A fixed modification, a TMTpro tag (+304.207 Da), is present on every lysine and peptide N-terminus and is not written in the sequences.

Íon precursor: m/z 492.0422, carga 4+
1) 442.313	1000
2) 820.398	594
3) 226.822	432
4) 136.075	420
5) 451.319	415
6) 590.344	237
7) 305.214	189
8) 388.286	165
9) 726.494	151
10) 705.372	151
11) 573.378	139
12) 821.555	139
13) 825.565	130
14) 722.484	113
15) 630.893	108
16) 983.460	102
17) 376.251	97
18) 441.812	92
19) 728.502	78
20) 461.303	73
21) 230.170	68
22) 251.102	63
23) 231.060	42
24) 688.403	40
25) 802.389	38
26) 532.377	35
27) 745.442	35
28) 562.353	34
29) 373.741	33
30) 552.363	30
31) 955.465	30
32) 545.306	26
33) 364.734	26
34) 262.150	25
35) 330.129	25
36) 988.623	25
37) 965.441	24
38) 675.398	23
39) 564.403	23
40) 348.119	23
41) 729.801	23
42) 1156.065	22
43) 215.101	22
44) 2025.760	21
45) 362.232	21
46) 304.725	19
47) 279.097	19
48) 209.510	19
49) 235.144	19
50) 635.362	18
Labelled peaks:
y1+ 451.32
y2++ 442.31
y4++ 573.38
y5++ 630.89
y6++ 688.40
b1+ 376.25
b3+ 590.34
b4+ 705.37
b5+ 820.40
b6+ 983.46
b5-H2O+ 802.39
b6-H2O+ 965.44
a3+ 562.35
a6+ 955.47
internal-DV 215.10
internal-DD 231.06
internal-DY-CO 251.10
internal-DY 279.10
internal-DVD 330.13
internal-VK 532.38
imm. Y 136.08
tag ion 305.21
Sequence: ADVDDYVKK [very high]
Mass error: -0.2 ppm
Share of listed intensity explained: 67%
Backbone bonds with an ion: 7 of 8
Taxon: Bdellovibrio bacteriovorus
Precursor neutral mass: 1964.140 Da

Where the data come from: The sample was prepared from Bdellovibrio bacteriovorus HD100. Digestion: trypsin. The mass spectrometer used for acquisition was Orbitrap Fusion Lumos.